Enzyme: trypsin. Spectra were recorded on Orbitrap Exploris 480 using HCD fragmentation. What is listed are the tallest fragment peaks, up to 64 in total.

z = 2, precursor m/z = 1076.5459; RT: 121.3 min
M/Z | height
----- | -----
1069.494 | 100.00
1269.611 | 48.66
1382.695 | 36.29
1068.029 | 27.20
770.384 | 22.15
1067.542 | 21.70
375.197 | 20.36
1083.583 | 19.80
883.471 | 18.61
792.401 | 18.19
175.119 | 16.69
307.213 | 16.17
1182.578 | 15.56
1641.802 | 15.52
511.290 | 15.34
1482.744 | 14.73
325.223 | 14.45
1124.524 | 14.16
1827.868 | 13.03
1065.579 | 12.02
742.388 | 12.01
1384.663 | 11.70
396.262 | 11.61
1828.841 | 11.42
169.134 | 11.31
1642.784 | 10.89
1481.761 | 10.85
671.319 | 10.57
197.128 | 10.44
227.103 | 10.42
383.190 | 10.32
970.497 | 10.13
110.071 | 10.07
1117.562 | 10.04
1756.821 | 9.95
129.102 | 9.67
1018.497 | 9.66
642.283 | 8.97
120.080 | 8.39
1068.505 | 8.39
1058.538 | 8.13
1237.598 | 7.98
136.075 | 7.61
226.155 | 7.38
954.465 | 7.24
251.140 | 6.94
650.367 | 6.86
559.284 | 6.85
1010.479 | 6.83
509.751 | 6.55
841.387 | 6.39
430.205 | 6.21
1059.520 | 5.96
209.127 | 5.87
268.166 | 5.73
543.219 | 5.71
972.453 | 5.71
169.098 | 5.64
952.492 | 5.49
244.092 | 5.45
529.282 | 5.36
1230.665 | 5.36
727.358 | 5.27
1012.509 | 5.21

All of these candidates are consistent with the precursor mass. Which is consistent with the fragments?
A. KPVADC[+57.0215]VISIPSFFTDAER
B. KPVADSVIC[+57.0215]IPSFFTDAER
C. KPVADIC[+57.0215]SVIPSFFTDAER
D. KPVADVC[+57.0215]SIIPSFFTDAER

(A)
The b and y ion matches total 20 for A, 15 for B, 15 for C and 17 for D.

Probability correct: 0.99
Interpreted peaks:
immonium F 120.080
int PV-CO 169.134
y1 175.119
int PV 197.128
b2-NH3 209.127
b2 226.155
int PVA 268.166
b3-H2O 307.213
b3 325.223
y3 375.197
int PVAD 383.190
b4 396.262
b5 511.290
b6 671.319
a7 742.388
b7 770.384
b8 883.471
b9-H2O 952.492
b9 970.497
y8 972.453
b10-H2O 1065.579
parent-H2O++ 1067.542
parent-NH3++ 1068.029
y9 1069.494
b10 1083.583
y10 1182.578
y11 1269.611
y12 1382.695
y13 1481.761
y14 1641.802
y15 1756.821
y16 1827.868